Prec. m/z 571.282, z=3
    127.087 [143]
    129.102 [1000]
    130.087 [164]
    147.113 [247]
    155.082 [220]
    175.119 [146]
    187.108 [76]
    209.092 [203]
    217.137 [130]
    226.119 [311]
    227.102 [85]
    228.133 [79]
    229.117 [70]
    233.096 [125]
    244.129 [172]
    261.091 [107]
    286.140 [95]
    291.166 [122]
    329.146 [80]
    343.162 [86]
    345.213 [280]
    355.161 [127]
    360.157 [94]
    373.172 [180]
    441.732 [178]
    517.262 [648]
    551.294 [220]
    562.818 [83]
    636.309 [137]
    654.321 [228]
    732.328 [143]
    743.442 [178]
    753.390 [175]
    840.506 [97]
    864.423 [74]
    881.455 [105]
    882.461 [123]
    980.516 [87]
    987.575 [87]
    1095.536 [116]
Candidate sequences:
#1 DKEMLDVQVHPEGSK - 0.99
Modifications: none | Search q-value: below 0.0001 | From protein: Helicase HerA central domain-containing protein (MXAN_1591, Q1DBY0) | Species: Myxococcus xanthus | Order not shown by the fragments: D1-K2, M4-L5, P11-E12, G13-S14
Marked peaks: 147.113 -> y1 | 291.166 -> y3 | 517.262 -> y5 | 654.321 -> y6 | 753.390 -> y7 | 881.455 -> y8 | 980.516 -> y9 | 1095.536 -> y10 | 244.129 -> b2 | 373.172 -> b3 | 732.328 -> b6 | 129.102 -> y1-H2O | 130.087 -> y1-NH3 | 636.309 -> y6-H2O | 864.423 -> y8-NH3 | 226.119 -> b2-H2O | 227.102 -> b2-NH3 | 355.161 -> b3-H2O | 228.133 -> VQ internal | 229.117 -> LD internal | 233.096 -> EM-CO internal | 261.091 -> EM internal | 343.162 -> DVQ internal | 360.157 -> MLD internal

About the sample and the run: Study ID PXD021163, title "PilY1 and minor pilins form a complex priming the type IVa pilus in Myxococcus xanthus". The sample was taken from Myxococcus xanthus DK 1622. Recorded for this sample: strain: DK1622 derivative. Digestion was done with trypsin. Instrument of acquisition: Q Exactive.